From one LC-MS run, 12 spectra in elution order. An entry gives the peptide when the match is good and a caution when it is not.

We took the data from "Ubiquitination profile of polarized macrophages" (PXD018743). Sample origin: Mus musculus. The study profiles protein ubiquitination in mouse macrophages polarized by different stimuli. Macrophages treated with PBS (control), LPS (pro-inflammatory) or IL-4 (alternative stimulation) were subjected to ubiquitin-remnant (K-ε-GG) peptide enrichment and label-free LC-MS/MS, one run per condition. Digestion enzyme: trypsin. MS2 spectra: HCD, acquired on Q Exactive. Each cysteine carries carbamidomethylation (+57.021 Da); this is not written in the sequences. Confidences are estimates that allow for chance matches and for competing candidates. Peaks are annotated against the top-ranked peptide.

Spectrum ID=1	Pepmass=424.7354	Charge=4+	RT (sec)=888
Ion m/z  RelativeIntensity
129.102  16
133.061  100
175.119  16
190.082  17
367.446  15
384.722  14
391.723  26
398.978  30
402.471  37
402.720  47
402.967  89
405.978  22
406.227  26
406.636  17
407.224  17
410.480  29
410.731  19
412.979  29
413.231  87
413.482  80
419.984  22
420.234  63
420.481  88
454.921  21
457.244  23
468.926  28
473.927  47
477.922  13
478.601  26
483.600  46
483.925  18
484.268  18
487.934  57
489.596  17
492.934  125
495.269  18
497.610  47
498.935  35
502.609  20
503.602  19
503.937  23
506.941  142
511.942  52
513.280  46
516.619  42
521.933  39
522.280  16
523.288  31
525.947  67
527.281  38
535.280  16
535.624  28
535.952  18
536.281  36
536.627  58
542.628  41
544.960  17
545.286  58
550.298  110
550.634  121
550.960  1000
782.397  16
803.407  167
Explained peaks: -
Shortlist: no confident match
Measured neutral mass: 1694.912 Da

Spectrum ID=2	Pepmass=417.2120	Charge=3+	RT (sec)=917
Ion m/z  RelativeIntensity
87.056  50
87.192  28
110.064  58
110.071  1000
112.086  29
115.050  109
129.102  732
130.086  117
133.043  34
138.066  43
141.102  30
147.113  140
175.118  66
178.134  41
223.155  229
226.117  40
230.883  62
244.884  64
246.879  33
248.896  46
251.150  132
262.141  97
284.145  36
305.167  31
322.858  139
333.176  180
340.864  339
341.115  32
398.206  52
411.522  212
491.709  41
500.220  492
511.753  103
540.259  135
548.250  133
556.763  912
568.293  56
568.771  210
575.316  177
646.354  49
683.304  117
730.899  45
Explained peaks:
147.113,y(1)
262.141,y(2)
333.176,y(3)
575.316,y(4)
646.354,y(5)
568.771,y(9)^2+
129.102,y(1)-18
130.086,y(1)-17
133.043,immonium C(cam)
Shortlist:
1) IKDSCAK[GG]ADK (90%)
Measured neutral mass: 1248.614 Da

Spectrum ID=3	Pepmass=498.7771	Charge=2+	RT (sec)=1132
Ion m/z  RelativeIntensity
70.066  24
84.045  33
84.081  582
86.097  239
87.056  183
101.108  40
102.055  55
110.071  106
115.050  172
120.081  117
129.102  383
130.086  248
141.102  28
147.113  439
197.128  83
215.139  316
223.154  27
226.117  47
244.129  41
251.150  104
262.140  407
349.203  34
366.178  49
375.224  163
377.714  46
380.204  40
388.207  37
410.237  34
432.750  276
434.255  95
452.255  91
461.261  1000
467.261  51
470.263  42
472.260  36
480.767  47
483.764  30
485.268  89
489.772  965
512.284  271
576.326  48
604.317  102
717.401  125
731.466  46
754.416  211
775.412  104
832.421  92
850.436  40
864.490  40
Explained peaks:
147.113,y(1)
262.140,y(2)
375.224,y(3)
512.284,y(4)
754.416,y(5)
377.714,y(5)^2+
434.255,y(6)^2+
485.268,b(3)
850.436,b(6)
129.102,y(1)-18
130.086,y(1)-17
244.129,y(2)-18
467.261,b(3)-18
604.317,b(4)-18
717.401,b(5)-18
832.421,b(6)-18
102.055,a(1)
215.139,a(2)
489.772,p-18^2+
223.154,int. HL-28
251.150,int. HL
366.178,int. HLD
380.204,int. K[GG]H
84.045,immonium E-18
84.081,immonium K-17
86.097,immonium L/I
101.108,immonium K
110.071,immonium H
Shortlist:
1) ELK[GG]HLDK (98%)
Measured neutral mass: 995.540 Da

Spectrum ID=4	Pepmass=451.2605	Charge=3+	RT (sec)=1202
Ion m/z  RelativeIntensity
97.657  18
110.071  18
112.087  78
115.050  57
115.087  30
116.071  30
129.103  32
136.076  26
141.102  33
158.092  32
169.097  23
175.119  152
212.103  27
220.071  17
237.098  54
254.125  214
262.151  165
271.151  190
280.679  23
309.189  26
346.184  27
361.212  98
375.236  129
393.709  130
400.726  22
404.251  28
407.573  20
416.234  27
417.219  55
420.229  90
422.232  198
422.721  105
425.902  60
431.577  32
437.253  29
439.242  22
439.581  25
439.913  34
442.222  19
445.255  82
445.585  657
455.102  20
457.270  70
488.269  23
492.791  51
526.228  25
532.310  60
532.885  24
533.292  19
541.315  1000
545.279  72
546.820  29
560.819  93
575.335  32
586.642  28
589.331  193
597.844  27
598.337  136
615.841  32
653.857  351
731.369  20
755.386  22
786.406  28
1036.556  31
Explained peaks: -
Shortlist: unassigned
Measured neutral mass: 1350.760 Da

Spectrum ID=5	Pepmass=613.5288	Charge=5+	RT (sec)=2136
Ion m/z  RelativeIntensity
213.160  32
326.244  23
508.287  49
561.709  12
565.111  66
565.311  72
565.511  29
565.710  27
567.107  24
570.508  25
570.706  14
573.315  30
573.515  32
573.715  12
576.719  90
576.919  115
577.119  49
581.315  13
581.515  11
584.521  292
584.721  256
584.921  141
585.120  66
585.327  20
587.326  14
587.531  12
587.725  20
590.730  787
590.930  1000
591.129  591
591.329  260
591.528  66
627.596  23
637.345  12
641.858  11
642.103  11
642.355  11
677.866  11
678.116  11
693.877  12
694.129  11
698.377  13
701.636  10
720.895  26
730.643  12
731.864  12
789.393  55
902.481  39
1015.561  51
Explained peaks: -
Shortlist: none found
Measured neutral mass: 3062.608 Da

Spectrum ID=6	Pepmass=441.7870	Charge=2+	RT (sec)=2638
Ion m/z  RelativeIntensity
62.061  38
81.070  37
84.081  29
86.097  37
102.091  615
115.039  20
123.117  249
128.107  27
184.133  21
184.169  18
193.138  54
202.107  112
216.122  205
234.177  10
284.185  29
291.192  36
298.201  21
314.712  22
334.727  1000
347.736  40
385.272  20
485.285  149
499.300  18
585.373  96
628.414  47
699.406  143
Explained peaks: -
Shortlist: unknown
Measured neutral mass: 881.559 Da

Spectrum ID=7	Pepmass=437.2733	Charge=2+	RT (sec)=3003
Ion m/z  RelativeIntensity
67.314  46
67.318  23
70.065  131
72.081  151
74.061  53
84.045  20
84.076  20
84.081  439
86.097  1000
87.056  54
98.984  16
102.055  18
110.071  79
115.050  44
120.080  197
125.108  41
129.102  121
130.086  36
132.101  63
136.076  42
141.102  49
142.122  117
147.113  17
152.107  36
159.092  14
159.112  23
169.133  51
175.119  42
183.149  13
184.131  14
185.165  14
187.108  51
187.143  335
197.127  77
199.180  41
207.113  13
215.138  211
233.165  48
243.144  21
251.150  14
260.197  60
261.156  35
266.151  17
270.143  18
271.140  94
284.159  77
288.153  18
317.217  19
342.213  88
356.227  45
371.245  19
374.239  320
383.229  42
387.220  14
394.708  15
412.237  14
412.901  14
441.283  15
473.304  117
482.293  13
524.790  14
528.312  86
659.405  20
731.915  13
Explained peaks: -
Shortlist: none found
Measured neutral mass: 872.532 Da

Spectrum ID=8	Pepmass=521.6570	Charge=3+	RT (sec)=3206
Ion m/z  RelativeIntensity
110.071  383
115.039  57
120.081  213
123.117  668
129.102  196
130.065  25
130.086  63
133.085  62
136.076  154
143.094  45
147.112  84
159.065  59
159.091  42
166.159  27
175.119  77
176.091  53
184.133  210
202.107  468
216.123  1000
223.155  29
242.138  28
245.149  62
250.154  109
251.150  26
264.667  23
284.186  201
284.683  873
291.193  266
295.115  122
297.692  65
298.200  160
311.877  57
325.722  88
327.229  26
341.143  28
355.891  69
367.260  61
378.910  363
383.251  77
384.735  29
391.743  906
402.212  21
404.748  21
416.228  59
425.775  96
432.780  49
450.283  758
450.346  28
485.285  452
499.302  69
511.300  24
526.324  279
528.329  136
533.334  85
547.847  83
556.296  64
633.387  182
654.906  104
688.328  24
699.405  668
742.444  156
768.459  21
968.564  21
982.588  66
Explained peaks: -
Shortlist: no peptide assigned
Measured neutral mass: 1561.949 Da

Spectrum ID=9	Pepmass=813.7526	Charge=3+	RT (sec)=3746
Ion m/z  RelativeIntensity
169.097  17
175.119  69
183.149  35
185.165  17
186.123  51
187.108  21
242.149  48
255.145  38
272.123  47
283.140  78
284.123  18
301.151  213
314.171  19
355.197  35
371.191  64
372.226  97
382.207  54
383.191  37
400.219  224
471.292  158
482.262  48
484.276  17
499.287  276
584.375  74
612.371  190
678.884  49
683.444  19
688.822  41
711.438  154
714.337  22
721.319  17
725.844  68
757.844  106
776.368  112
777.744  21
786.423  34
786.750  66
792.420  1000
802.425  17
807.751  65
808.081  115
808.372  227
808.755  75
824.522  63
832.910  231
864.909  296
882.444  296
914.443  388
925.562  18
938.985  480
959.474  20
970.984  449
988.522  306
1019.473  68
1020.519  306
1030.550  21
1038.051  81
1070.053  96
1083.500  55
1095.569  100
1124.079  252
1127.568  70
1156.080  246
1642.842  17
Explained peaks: -
Shortlist: unknown
Measured neutral mass: 2438.236 Da

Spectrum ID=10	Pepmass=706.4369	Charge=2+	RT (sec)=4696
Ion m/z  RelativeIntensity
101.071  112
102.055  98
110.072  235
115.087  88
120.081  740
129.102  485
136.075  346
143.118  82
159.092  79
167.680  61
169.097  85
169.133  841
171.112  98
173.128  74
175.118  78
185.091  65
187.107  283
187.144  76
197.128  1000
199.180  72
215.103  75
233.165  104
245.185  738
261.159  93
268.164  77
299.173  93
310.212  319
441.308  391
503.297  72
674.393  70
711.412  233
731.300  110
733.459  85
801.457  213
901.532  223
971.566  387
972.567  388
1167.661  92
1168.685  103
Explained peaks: -
Shortlist: no reliable match
Measured neutral mass: 1410.859 Da

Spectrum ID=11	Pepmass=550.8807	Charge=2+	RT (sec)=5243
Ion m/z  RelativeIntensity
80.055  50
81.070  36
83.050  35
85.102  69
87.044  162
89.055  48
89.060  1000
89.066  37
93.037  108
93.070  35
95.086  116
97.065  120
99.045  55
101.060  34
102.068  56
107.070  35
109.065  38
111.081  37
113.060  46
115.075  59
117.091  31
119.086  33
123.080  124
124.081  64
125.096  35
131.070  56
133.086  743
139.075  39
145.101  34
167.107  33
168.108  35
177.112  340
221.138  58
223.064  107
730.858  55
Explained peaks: -
Shortlist: not identified
Measured neutral mass: 1099.747 Da

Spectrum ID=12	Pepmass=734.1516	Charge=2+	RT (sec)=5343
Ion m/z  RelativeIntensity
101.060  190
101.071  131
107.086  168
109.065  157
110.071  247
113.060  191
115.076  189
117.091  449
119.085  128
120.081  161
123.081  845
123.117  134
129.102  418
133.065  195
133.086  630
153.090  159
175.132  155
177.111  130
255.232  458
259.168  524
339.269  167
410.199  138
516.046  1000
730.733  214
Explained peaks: -
Shortlist: no confident match
Measured neutral mass: 1466.289 Da